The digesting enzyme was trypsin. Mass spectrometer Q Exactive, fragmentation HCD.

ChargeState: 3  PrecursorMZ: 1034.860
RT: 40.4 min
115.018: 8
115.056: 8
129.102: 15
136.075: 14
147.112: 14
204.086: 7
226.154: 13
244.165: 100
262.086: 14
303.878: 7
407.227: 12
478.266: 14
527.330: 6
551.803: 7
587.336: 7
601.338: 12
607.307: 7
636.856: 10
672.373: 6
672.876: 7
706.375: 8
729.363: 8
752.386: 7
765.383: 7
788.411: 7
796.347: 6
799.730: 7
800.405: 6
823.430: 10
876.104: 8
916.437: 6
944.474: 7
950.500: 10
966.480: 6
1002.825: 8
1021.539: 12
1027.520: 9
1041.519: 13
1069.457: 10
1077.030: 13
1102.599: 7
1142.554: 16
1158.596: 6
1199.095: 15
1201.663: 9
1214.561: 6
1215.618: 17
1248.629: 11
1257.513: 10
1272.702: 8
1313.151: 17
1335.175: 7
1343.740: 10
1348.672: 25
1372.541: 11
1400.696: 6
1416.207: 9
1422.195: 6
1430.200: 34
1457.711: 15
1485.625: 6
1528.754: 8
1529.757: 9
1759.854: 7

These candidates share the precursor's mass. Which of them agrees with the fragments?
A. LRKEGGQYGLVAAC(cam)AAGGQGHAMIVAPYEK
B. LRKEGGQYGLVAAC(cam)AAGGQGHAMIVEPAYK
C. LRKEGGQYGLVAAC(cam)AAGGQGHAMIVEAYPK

Option C. Matched b and y ions stand at 30 for A, 32 for B and 35 for C.

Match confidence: 99%
Matched peaks: {"129.102": "y1-H2O", "136.075": "Y immonium", "147.112": "y1", "226.154": "y2-H2O", "244.165": "y2", "407.227": "y3", "478.266": "y4", "527.330": "b4", "551.803": "b10^2+", "601.338": "b11^2+", "607.307": "y5", "636.856": "b12^2+", "672.373": "b13^2+", "672.876": "b13^2+ M+1", "706.375": "y6", "729.363": "y14^2+", "752.386": "b14^2+", "800.405": "y16^2+", "823.430": "b16^2+", "944.474": "b19^2+", "950.500": "y8", "1021.539": "y9", "1041.519": "b21^2+", "1077.030": "b22^2+", "1102.599": "b10", "1142.554": "b23^2+", "1158.596": "y10", "1199.095": "b24^2+", "1201.663": "b11", "1215.618": "y11", "1248.629": "b25^2+", "1272.702": "b12", "1313.151": "b26^2+", "1343.740": "b13", "1348.672": "b27^2+", "1400.696": "y13", "1430.200": "b28^2+", "1457.711": "y14", "1528.754": "y15", "1529.757": "y15 M+1"}